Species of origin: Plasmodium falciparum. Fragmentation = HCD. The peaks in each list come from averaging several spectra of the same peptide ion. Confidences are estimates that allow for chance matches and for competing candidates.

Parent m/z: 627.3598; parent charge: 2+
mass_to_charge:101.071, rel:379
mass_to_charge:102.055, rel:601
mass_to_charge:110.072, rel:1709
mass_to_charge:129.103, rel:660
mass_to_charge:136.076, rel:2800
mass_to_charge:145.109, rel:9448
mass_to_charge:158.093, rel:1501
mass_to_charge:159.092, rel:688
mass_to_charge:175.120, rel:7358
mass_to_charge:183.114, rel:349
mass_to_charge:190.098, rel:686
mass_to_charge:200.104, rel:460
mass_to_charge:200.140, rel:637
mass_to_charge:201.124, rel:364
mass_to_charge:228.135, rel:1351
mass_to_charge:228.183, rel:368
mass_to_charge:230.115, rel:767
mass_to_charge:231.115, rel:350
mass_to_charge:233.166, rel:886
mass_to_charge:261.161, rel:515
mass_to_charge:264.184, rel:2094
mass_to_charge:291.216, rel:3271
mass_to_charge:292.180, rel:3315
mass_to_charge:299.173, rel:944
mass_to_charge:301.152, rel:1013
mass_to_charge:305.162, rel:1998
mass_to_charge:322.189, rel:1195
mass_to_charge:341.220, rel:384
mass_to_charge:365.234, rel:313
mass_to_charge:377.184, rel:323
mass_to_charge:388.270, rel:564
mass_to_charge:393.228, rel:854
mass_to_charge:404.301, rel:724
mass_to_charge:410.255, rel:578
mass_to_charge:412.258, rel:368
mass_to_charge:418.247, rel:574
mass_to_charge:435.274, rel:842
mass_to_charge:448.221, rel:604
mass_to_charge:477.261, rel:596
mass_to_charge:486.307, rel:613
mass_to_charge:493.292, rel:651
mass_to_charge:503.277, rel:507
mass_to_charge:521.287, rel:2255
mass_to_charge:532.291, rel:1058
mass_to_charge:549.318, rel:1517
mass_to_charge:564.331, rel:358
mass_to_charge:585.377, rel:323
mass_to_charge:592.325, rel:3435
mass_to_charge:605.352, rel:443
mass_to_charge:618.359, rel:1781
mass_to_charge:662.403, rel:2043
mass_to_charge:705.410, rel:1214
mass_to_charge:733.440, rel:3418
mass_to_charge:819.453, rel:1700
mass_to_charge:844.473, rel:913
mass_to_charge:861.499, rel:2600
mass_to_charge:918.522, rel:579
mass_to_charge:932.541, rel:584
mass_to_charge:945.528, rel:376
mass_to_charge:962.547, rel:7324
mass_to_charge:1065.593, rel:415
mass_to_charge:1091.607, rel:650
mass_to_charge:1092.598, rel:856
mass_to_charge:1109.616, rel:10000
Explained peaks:
  175.120 y1 +R
  322.189 y2 +F
  435.274 y3 +L
  549.318 y4 +N
  662.403 y5 +L
  733.440 y6 +A
  861.499 y7 +Q
  962.547 y8 +T
  292.180 b1 +(+144.10)-F
  393.228 b2 +T
  521.287 b3 +Q
  592.325 b4 +A
  705.410 b5 +L
  819.453 b6 +N
  932.541 b7 +L
  158.093 y1-NH3
  305.162 y2-NH3
  418.247 y3-NH3
  532.291 y4-NH3
  844.473 y7-NH3
  945.528 y8-NH3
  503.277 b3-H2O
  264.184 a1
  365.234 a2
  493.292 a3
  564.331 a4
  618.359 parent-H2O(2+)
  200.104 int. QA
  200.140 int. LN-CO
  228.135 int. LN
  230.115 int. TQ
  233.166 int. LF-CO
  261.161 int. LF
  299.173 int. ALN
  301.152 int. TQA
  341.220 int. LNL
  412.258 int. ALNL
  101.071 imm(Q)
  145.109 intact tag
Plausible peptides: {"(+144.10)-FTQALNLFR": "99%"}
PTMs: an iTRAQ 4-plex tag on the N-terminus
Molecular formula: C56[13C]3H92N15[15N]O14
Calculated mass: 1252.7050 Da
Matched intensity: 70%
Bond coverage: 8 of 8
Stretches of unproven order: none